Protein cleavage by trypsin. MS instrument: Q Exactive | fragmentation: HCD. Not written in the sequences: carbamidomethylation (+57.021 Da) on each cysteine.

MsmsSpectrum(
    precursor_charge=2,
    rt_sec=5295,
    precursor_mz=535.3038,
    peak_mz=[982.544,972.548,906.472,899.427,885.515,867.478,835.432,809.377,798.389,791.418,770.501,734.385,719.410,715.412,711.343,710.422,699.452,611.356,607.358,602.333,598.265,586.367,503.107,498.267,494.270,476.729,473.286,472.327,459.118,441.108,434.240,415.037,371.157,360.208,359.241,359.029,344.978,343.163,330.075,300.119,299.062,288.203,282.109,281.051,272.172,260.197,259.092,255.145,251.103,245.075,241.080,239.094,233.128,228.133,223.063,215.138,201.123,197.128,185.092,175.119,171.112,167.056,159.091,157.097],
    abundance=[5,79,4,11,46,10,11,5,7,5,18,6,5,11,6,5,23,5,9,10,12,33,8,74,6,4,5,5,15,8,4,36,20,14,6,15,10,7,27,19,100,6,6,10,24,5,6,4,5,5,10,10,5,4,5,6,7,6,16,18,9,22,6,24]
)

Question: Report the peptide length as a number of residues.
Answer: It contains 10 residues.

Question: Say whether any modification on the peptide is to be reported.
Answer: No, there is none to report.

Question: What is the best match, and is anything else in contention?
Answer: {"PSDAINLALR": 0.99}

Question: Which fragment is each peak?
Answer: a2 (157.10), y1 (175.12), b2 (185.09), b3-H2O (282.11), y2 (288.20), b3 (300.12), a4 (343.16), y3 (359.24), b4 (371.16), y4 (472.33), y5 (586.37), y6 (699.45), y8 (885.52), y9 (972.55)